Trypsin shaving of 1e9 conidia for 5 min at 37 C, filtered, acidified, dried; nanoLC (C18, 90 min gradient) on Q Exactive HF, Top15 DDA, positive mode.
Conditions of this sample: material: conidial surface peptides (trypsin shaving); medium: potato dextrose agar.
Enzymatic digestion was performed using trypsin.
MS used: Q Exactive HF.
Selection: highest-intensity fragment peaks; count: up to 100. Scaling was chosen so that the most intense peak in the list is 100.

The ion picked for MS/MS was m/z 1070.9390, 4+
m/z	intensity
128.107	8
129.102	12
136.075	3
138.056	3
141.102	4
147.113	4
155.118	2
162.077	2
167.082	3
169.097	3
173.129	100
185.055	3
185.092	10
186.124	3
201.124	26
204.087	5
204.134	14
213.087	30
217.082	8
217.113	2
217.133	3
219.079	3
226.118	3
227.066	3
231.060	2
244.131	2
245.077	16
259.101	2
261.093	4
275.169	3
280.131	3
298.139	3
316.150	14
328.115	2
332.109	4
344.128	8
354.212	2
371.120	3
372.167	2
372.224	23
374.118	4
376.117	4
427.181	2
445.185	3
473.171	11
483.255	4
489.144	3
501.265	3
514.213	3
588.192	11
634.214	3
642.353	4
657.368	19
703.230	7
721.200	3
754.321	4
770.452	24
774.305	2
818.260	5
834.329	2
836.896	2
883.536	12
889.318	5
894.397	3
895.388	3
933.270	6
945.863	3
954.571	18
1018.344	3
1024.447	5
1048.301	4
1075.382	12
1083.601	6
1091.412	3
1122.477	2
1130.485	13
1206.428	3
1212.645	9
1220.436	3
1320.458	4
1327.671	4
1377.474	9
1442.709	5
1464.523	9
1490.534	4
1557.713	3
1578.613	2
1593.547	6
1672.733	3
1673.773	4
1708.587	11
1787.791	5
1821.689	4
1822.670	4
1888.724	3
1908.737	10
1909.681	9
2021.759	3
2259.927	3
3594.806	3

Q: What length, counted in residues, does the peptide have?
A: It has 38 residues.

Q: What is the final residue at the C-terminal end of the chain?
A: Lysine, i.e. K.

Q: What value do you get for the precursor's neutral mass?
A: Subtract 1.00728 from the m/z and multiply the result by 4: 4279.727 Da.

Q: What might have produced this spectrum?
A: TVDESGNMGEREDDEEDIPDMEDDDDDEEAIIREPAGK (99%)

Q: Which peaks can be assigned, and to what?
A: {"147.113": "y1", "204.134": "y2", "275.169": "y3", "372.224": "y4", "501.265": "y5", "657.368": "y6", "770.452": "y7", "883.536": "y8", "954.571": "y9", "1083.601": "y10", "1212.645": "y11", "1327.671": "y12", "1442.709": "y13", "1557.713": "y14", "836.896": "y15++", "1787.791": "y16", "894.397": "y16++", "1024.447": "y18++", "2259.927": "y20", "1130.485": "y20++", "201.124": "b2", "316.150": "b3", "445.185": "b4", "834.329": "b8", "2021.759": "b18", "129.102": "y1-H2O", "186.124": "y2-H2O", "354.212": "y4-H2O", "483.255": "y5-H2O", "298.139": "b3-H2O", "427.181": "b4-H2O", "514.213": "b5-H2O", "945.863": "b17-H2O++", "173.129": "a2", "141.102": "internal PA-CO", "169.097": "internal PA", "185.092": "internal PD-CO", "213.087": "internal PD", "217.082": "internal ES", "226.118": "internal PAG", "227.066": "internal DE-H2O", "231.060": "internal DD", "245.077": "internal DE", "259.101": "internal SGN", "261.093": "internal ME", "332.109": "internal DES", "344.128": "internal PDM", "374.118": "internal DEE", "376.117": "internal DME", "473.171": "internal PDME", "489.144": "internal EDDE", "588.192": "internal PDMED"}